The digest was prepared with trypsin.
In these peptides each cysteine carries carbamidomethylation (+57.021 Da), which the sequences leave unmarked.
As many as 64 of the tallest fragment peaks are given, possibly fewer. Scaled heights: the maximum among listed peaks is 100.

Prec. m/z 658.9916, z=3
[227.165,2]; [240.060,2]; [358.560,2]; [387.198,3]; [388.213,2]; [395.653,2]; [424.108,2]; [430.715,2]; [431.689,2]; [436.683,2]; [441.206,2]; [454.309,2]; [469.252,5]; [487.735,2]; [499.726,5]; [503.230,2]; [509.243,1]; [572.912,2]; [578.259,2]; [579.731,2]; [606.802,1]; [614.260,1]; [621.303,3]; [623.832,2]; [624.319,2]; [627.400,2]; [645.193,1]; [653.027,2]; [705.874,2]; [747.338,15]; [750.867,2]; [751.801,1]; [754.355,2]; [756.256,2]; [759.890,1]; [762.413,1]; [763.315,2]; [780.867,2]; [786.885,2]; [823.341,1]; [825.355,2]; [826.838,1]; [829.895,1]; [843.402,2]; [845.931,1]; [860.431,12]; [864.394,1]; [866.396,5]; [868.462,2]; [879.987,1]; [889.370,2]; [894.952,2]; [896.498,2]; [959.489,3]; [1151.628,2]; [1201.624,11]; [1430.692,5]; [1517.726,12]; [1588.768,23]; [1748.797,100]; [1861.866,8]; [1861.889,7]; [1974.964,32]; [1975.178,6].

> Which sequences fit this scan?
  LICASNDNKVLYDFFR 0.99

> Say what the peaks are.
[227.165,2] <unassigned>; [240.060,2] <unassigned>; [358.560,2] <unassigned>; [387.198,3] <b3>; [388.213,2] <unassigned>; [395.653,2] <unassigned>; [424.108,2] <unassigned>; [430.715,2] <y6(2+)>; [431.689,2] <unassigned>; [436.683,2] <unassigned>; [441.206,2] <unassigned>; [454.309,2] <unassigned>; [469.252,5] <y3>; [487.735,2] <unassigned>; [499.726,5] <unassigned>; [503.230,2] <unassigned>; [509.243,1] <unassigned>; [572.912,2] <unassigned>; [578.259,2] <unassigned>; [579.731,2] <unassigned>; [606.802,1] <unassigned>; [614.260,1] <unassigned>; [621.303,3] <unassigned>; [623.832,2] <unassigned>; [624.319,2] <unassigned>; [627.400,2] <unassigned>; [645.193,1] <unassigned>; [653.027,2] <unassigned>; [705.874,2] <unassigned>; [747.338,15] <y5>; [750.867,2] <unassigned>; [751.801,1] <unassigned>; [754.355,2] <unassigned>; [756.256,2] <unassigned>; [759.890,1] <unassigned>; [762.413,1] <unassigned>; [763.315,2] <unassigned>; [780.867,2] <unassigned>; [786.885,2] <unassigned>; [823.341,1] <unassigned>; [825.355,2] <unassigned>; [826.838,1] <unassigned>; [829.895,1] <unassigned>; [843.402,2] <y6-17>; [845.931,1] <unassigned>; [860.431,12] <y6>; [864.394,1] <unassigned>; [866.396,5] <y14-17(2+)>; [868.462,2] <unassigned>; [879.987,1] <unassigned>; [889.370,2] <unassigned>; [894.952,2] <unassigned>; [896.498,2] <unassigned>; [959.489,3] <y7>; [1151.628,2] <unassigned>; [1201.624,11] <y9>; [1430.692,5] <y11>; [1517.726,12] <y12>; [1588.768,23] <y13>; [1748.797,100] <y14>; [1861.866,8] <unassigned>; [1861.889,7] <y15>; [1974.964,32] <parent>; [1975.178,6] <unassigned>.

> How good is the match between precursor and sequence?
A theoretical m/z of 658.9963 puts the error at -7.1 ppm.

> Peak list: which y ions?
y3, y5, y6, y7, y9, y11, y12, y13, y14 and y15.

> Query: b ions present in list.
b3.